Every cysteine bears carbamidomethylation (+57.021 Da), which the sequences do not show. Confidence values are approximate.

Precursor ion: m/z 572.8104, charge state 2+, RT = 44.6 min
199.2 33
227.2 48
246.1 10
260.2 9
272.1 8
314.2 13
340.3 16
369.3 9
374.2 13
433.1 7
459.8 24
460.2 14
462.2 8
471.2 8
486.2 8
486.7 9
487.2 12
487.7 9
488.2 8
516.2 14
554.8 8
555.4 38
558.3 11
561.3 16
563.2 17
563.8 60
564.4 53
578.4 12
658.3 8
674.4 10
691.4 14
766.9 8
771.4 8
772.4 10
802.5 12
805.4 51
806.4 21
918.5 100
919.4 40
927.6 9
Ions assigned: {"y4": 462.2, "y5 +T": 563.2, "y6 +Q": 691.4, "y7 +N": 805.4, "y8 +L": 918.5, "y8++": 459.8, "y9++ +L": 516.2, "b2 +LL": 227.2, "b3 +L": 340.3, "b8": 927.6, "a2": 199.2, "precursor-H2O++": 563.8, "y7 M+1": 806.4, "y8 M+1": 919.4}
First choice: LLLNQTDEAK (very strong)
Modifications: none
Chemical formula: C49H85N13O18
Monoisotopic mass: 1143.6136 Da
Precursor error: -6.4 ppm
Matched intensity: 58%
Protein: Cilia- and flagella-associated protein 70 (AB1Y20_016234, A0AB34IC91)
Protein positions: 769-778
Taxon: Prymnesium parvum
Neutral mass: 1143.606 Da
Residues whose order the peaks leave open: D7-E8, A9-K10

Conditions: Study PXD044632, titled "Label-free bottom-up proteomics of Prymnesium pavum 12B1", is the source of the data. Material from Prymnesium parvum was analysed. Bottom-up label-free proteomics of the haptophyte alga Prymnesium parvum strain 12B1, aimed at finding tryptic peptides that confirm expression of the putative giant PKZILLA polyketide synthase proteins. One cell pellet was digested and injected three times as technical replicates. The sample: strain: 12B1; material: lyophilized cell pellet; extract: tryptic peptides (urea/SDS lysate). The proteins had been digested by trypsin. Run on Orbitrap Fusion, fragmented with CID. Low-resolution MS/MS; allow 0.5 m/z on fragment masses.